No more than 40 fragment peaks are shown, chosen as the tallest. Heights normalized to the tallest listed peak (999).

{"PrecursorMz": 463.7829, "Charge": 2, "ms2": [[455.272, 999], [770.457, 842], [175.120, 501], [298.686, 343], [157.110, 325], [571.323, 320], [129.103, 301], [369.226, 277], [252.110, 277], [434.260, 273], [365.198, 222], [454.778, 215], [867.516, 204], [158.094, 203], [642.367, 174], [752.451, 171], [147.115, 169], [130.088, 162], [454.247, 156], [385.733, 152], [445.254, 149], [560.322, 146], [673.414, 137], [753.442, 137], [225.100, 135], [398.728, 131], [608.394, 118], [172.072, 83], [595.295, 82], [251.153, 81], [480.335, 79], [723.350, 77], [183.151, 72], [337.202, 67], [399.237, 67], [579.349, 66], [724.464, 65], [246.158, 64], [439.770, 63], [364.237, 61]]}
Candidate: RPLIQGSR (very high)
Formula: C39H71N15O11
Calculated mass: 925.5457 Da
Precursor error: +5.9 ppm
Matched intensity: 50%
Backbone bonds with an ion: 6 of 7
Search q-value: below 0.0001
Peak labels: 175.120: y1 +R, 560.322: y5, 673.414: y6 +L, 337.202: y6^2, 770.457: y7 +P, 385.733: y7^2, 480.335: b4, 608.394: b5 +Q, 752.451: b7 +GS, 157.110: y1-H2O, 158.094: y1-NH3, 753.442: y7-NH3, 454.778: precursor-H2O^2, 455.272: precursor-NH3^2

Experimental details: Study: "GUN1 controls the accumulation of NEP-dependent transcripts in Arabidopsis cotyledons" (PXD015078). In terms of species, the sample is from Arabidopsis thaliana. Sample details: strain: Col-0; genotype: wild type; material: seedlings (cotyledons); treatment: lincomycin; time: 6 days after sowing; extract: soluble protein fraction. Protease used: trypsin. Data acquired on Q Exactive.